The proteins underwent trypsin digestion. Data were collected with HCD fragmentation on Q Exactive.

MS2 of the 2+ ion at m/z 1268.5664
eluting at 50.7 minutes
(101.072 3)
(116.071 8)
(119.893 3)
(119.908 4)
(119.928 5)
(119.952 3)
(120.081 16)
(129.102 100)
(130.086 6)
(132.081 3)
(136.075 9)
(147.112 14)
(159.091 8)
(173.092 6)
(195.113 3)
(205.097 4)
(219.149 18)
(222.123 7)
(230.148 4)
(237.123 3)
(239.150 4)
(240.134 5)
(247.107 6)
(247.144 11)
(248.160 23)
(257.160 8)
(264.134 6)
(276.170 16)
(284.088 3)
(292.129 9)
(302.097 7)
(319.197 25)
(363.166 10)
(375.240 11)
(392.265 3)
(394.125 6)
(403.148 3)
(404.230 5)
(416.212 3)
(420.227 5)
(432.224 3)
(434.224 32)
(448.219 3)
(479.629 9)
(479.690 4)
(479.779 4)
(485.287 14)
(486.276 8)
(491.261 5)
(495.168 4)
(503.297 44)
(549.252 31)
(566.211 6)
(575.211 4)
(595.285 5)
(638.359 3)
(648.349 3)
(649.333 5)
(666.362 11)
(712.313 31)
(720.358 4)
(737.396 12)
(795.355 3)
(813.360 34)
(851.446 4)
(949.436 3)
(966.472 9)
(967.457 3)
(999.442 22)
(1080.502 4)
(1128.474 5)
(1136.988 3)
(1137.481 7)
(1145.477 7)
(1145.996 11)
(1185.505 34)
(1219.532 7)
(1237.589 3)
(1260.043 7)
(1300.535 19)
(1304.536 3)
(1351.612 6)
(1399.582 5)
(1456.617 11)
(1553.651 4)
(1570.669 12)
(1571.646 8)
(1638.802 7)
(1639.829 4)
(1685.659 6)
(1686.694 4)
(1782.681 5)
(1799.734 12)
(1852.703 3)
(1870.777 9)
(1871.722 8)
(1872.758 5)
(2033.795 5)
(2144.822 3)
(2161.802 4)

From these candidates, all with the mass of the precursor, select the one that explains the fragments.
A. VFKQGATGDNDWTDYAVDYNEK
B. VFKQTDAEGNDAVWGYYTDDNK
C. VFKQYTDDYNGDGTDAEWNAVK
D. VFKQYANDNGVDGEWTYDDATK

Chosen: D (VFKQYANDNGVDGEWTYDDATK). How many b and y ions match? 5 for A, 5 for B, 8 for C and 26 for D.

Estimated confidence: high
Peak labels:
147.112: y1
248.160: y2
319.197: y3
434.224: y4
549.252: y5
712.313: y6
813.360: y7
999.442: y8
1128.474: y9
1185.505: y10
1300.535: y11
1399.582: y12
1456.617: y13
1570.669: y14
1799.734: y16
1870.777: y17
1145.477: y20^2
247.144: b2
375.240: b3
503.297: b4
666.362: b5
737.396: b6
851.446: b7
966.472: b8
1080.502: b9
1351.612: b12
129.102: y1-18
130.086: y1-17
230.148: y2-18
416.212: y4-18
795.355: y7-18
1553.651: y14-17
1782.681: y16-17
1136.988: y20-17^2
485.287: b4-18
486.276: b4-17
648.349: b5-18
649.333: b5-17
720.358: b6-17
949.436: b8-17
219.149: a2
1260.043: precursor-17^2
173.092: int. AT
257.160: int. KQ
264.134: int. QY-28
276.170: int. FK
284.088: int. DGE-18
292.129: int. QY
302.097: int. DGE
363.166: int. QYA
394.125: int. YDD
403.148: int. DDAT
404.230: int. FKQ
420.227: int. KQY
491.261: int. KQYA
495.168: int. TYDD
101.072: Imm-Q
120.081: Imm-F
136.075: Imm-Y
159.091: Imm-W
1137.481: y20-17^2 isotope